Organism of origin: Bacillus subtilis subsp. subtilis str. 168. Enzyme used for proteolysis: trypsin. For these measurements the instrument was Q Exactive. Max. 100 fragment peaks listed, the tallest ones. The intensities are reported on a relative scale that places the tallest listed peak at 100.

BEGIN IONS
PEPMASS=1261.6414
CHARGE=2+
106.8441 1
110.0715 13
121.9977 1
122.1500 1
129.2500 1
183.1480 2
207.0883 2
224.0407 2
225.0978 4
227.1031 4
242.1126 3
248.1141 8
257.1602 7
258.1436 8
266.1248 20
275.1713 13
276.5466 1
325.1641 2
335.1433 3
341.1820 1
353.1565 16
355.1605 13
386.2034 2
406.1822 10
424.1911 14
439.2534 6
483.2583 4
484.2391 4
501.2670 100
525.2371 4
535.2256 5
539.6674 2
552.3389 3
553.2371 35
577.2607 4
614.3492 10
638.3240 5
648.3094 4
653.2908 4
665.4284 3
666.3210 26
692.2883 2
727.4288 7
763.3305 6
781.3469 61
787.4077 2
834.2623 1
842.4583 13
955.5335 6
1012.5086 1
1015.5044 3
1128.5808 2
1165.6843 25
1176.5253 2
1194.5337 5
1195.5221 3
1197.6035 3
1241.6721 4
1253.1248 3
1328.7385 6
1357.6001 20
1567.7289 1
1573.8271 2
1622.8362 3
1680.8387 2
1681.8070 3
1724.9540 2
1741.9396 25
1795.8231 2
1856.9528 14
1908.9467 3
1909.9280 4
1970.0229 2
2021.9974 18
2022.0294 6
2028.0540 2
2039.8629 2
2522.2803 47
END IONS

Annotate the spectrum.
275.1713 y(2) +QK; 501.2670 y(4) +PE; 614.3492 y(5) +L; 727.4288 y(6) +L; 842.4583 y(7) +D; 955.5335 y(8) +I; 1165.6843 y(10) +PI; 1328.7385 y(11) +Y; 1741.9396 y(15); 1856.9528 y(16) +D; 1970.0229 y(17) +I; 1197.6035 y(21)++; 266.1248 b(3) +GAH; 353.1565 b(4) +S; 424.1911 b(5) +A; 553.2371 b(6) +E; 666.3210 b(7) +I; 781.3469 b(8) +D; 1194.5337 b(12); 1357.6001 b(13) +Y; 1567.7289 b(15) +PI; 1680.8387 b(16) +I; 1795.8231 b(17) +D; 1908.9467 b(18) +L; 2022.0294 b(19) +L; 257.1602 y(2)-H2O; 258.1436 y(2)-NH3; 386.2034 y(3)-H2O; 483.2583 y(4)-H2O; 484.2391 y(4)-NH3; 248.1141 b(3)-H2O; 335.1433 b(4)-H2O; 406.1822 b(5)-H2O; 535.2256 b(6)-H2O; 648.3094 b(7)-H2O; 763.3305 b(8)-H2O; 1176.5253 b(12)-H2O; 325.1641 a(4); 525.2371 a(6); 638.3240 a(7); 1253.1248 parent-NH3++; 2522.2803 parent; 207.0883 int HS-H2O; 225.0978 int HS; 227.1031 int PE; 355.1605 int PEQ; 439.2534 int PIID; 552.3389 int PIIDL; 577.2607 int PSTQY; 110.0715 imm H

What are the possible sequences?
GAHSAEIDPSTQYPIIDLLPEQK
Estimated confidence: near certain

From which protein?
CTP synthase (pyrG, P13242), residues 400 to 422.